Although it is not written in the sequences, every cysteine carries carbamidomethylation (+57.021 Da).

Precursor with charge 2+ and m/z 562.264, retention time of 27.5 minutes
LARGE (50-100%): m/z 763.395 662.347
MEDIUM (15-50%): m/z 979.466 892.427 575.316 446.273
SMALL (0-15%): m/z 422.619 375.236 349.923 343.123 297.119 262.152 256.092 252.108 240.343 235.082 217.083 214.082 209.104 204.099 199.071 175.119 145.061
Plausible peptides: {"SGSETSEALSR": 0.99}
Modified residues: none
Calculated mass: 1122.5153 Da
Bond coverage: 8 of 10
Taxon: Homo sapiens
Neutral mass: 1122.513 Da
Termini: one end was not made by the enzyme
Identified fragments:
b2 145.061
y1 175.119
internal SE-H2O 199.071
a3 204.099
b3-H2O 214.082
internal SE 217.083
y2 262.152
b4-H2O 343.123
y3 375.236
y4 446.273
y5 575.316
y6 662.347
y7 763.395
y9 979.466

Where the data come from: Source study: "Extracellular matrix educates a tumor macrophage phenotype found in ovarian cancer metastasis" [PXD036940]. Species: Homo sapiens. The study asks whether the tumor extracellular matrix directly educates tumor-associated macrophage phenotypes in ovarian cancer omental metastasis. Patient metastatic tissues were decellularized, and their ECM composition was profiled by ECM-focused proteomics; these profiles were grouped into ECM composition groups and related to disease score and immune cell counts. Monocytes were then cultured on the decellularized tissues. Sample conditions: clinical group: ovarian cancer metastasis; extract: ECM enrichment, urea solubilization, trypsin digest. Protease for the digest: trypsin. The spectra were recorded on Q Exactive.